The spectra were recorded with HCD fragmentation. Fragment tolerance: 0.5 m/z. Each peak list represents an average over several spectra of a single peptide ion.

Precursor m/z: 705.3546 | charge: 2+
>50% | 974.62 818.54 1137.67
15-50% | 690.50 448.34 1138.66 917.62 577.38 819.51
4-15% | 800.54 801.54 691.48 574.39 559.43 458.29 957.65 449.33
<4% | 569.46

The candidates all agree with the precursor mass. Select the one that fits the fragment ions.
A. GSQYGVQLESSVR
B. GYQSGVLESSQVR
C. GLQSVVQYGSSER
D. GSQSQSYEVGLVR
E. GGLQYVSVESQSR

GSQYGVQLESSVR, choice A. Matched b and y ion counts: 8 for A, 3 for B, 0 for C, 2 for D and 0 for E.

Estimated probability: 99%
Identified fragments:
  448.34 y4
  449.33 y4 M+1
  559.43 y5-H2O
  569.46 y10++
  574.39 b6-H2O
  577.38 y5
  690.50 y6
  691.48 y6 M+1
  800.54 y7-H2O
  818.54 y7
  819.51 y7 M+1
  917.62 y8
  957.65 y9-NH3
  974.62 y9
  1137.67 y10
  1138.66 y10 M+1